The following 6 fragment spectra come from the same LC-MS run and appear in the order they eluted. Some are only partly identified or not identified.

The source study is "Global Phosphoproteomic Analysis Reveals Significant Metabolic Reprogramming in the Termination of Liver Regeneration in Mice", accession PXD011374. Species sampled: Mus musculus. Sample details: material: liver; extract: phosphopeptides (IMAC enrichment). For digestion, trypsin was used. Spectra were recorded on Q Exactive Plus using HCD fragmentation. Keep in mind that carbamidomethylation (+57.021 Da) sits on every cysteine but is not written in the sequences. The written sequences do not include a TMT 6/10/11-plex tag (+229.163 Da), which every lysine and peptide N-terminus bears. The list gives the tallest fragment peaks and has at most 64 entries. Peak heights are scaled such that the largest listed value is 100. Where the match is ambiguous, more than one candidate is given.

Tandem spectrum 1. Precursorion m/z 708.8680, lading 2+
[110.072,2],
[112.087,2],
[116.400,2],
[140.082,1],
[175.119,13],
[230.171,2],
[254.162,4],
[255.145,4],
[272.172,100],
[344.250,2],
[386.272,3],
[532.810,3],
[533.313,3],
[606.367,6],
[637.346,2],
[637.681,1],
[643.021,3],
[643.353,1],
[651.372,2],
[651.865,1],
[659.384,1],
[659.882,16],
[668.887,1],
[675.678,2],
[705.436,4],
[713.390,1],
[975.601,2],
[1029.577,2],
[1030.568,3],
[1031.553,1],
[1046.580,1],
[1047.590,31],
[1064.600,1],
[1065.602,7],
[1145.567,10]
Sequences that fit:
  RHT[+79.9663]VGVADPR [0.99]
Calculated mass: 1415.7238 Da | Share of listed intensity explained: 82% | Backbone bonds with an ion: 4 of 9
Fragment ions: {"imm(H)": 110.07, "imm(R-17)": 112.09, "y1": 175.12, "whole tag": 230.17, "y2-18": 254.16, "y2-17": 255.15, "y2": 272.17, "b1": 386.27, "b3-98": 606.37, "precursor-98^2": 659.88, "b4-98": 705.44, "y7": 713.39, "b8-98": 1047.59, "b8": 1145.57}

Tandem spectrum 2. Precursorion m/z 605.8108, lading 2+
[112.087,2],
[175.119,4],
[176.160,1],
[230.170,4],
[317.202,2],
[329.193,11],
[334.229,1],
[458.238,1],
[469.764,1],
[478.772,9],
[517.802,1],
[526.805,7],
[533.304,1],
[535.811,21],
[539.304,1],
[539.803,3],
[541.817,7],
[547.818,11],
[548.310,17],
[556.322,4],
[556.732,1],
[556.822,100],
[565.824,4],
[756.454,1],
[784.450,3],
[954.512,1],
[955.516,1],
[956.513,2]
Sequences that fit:
  SS[+79.9663]LREPGR [0.95]
  S[+79.9663]SLREPGR [0.05]
The peaks do not settle the modification site.
Calculated mass: 1209.6070 Da | Share of listed intensity explained: 57% | Backbone bonds with an ion: 4 of 7
Fragment ions (top candidate): {"imm(R-17)": 112.09, "y1": 175.12, "whole tag": 230.17, "b1": 317.20, "y3": 329.19, "y4": 458.24, "b7-98^2": 469.76, "precursor-98^2": 556.82, "b5-98": 784.45}

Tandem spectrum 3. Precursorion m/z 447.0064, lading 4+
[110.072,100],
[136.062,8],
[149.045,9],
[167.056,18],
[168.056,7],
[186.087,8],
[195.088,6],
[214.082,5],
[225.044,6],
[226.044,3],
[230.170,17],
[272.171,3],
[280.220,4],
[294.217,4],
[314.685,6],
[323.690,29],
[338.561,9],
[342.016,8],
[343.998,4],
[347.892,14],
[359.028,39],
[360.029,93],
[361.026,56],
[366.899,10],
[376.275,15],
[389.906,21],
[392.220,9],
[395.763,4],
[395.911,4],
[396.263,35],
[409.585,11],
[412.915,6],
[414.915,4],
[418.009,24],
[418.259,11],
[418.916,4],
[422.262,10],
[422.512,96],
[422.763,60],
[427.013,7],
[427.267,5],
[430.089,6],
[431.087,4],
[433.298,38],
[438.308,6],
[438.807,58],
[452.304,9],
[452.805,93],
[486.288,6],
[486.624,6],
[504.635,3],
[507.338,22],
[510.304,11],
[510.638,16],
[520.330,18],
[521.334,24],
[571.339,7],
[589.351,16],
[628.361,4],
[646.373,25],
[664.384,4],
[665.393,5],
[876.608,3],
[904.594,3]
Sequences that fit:
  KFGLHGS[+79.9663]SGK [0.98]
Calculated mass: 1783.9955 Da | Share of listed intensity explained: 52% | Backbone bonds with an ion: 8 of 9
Fragment ions: {"imm(H)": 110.07, "int HG": 195.09, "whole tag": 230.17, "b1^2": 294.22, "y5-98^2": 323.69, "b5^3": 347.89, "b6^3": 366.90, "y1": 376.28, "y6-98^2": 392.22, "b3^2": 396.26, "precursor-98^4": 422.51, "precursor-98^4 iso1": 422.76, "y2": 433.30, "b4^2": 452.81, "y3": 520.33, "b5^2": 521.33, "y4-98": 589.35, "y5-98": 646.37, "a4": 876.61, "b4": 904.59}

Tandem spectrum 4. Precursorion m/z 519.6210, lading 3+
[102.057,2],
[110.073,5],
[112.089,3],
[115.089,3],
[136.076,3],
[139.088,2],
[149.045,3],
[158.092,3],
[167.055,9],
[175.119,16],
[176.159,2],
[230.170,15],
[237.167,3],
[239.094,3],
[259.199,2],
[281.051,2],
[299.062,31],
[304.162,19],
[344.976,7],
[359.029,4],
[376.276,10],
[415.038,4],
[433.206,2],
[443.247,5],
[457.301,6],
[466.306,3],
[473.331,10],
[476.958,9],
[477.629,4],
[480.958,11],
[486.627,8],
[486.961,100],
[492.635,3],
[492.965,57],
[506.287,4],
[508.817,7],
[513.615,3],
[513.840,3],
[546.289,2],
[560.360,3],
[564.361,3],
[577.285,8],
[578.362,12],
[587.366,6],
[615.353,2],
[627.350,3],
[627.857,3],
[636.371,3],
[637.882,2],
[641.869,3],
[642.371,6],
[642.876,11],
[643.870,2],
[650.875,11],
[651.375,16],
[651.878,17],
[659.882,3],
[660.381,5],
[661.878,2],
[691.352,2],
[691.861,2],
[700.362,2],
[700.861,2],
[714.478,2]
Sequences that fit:
  GSS[+79.9663]LKIEER [0.55]
  GS[+79.9663]SLKIEER [0.40]
The peaks do not settle the modification site.
Fragment ions (top candidate): {"y1-17": 158.09, "y1": 175.12, "whole tag": 230.17, "a1": 259.20, "y2": 304.16, "y3": 433.21, "b3-98": 443.25, "b5-98^2": 457.30, "precursor-98^3": 486.96, "b5^2": 506.29, "y6^2": 508.82, "precursor-18^3": 513.62, "b6-98^2": 513.84, "y4": 546.29, "b7-98^2": 578.36, "b7^2": 627.35, "b7^2 iso1": 627.86, "b8-98^2": 642.88}

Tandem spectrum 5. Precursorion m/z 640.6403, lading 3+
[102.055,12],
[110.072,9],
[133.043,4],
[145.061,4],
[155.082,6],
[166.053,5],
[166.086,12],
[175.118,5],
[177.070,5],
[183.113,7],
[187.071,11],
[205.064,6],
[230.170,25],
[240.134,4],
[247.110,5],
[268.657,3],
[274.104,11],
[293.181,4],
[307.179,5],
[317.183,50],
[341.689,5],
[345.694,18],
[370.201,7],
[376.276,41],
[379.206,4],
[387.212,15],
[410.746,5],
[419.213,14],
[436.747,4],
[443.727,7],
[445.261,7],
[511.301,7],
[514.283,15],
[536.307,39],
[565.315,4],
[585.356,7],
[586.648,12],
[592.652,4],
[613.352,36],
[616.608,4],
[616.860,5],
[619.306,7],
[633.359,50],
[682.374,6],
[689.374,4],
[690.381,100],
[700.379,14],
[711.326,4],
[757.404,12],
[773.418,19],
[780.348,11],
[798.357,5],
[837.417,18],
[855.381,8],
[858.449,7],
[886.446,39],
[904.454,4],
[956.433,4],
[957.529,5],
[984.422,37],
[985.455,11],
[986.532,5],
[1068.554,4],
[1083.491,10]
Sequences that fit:
  SQS[+79.9663]VSGEVM[+15.9949]GPCK [0.98]
Calculated mass: 1918.8935 Da | Share of listed intensity explained: 80% | Backbone bonds with an ion: 10 of 12
Fragment ions: {"imm(E)": 102.06, "imm(C(cam))": 133.04, "int SG": 145.06, "int GP": 155.08, "int M[+15.9949]G-28": 177.07, "int GE": 187.07, "int M[+15.9949]G": 205.06, "whole tag": 230.17, "int VM[+15.9949]": 247.11, "y2^2": 268.66, "int SGE": 274.10, "y3^2": 317.18, "y4^2": 345.69, "y1": 376.28, "y5-64^2": 387.21, "y5^2": 419.21, "b2": 445.26, "b3-98": 514.28, "y2": 536.31, "b4-98": 613.35, "precursor-64^3": 619.31, "y3": 633.36, "y4": 690.38, "b5-98": 700.38, "b4": 711.33, "b6-98": 757.40, "y5-64": 773.42, "b5-18": 780.35, "b5": 798.36, "y5": 837.42, "b6": 855.38, "b7-98": 886.45, "a7": 956.43, "b7": 984.42, "b8": 1083.49}

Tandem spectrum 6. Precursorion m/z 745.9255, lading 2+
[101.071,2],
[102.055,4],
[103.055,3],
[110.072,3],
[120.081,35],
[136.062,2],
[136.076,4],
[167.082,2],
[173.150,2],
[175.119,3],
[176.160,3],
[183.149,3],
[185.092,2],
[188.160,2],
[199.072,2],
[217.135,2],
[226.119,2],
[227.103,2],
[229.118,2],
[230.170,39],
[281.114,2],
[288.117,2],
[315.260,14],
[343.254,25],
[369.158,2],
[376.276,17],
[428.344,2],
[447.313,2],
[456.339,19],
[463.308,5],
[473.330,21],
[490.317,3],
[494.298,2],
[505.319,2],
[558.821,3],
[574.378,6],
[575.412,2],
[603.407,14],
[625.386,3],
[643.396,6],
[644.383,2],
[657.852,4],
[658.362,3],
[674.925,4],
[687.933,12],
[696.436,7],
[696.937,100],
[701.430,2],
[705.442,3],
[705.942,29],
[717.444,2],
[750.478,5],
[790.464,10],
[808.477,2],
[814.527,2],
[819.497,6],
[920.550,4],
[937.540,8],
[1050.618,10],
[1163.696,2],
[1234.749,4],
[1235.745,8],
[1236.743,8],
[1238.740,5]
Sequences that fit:
  ILFFS[+79.9663]TPK [0.98]
Calculated mass: 1489.8351 Da | Share of listed intensity explained: 67% | Backbone bonds with an ion: 7 of 7
Fragment ions: {"imm(F)": 120.08, "whole tag": 230.17, "a1": 315.26, "b1": 343.25, "y1": 376.28, "a2": 428.34, "b2": 456.34, "y2": 473.33, "y3": 574.38, "a3": 575.41, "b3": 603.41, "y4-98": 643.40, "precursor-98^2": 696.94, "b4": 750.48, "y5-98": 790.46, "b5-98": 819.50, "b6-98": 920.55, "y6-98": 937.54, "y7-98": 1050.62}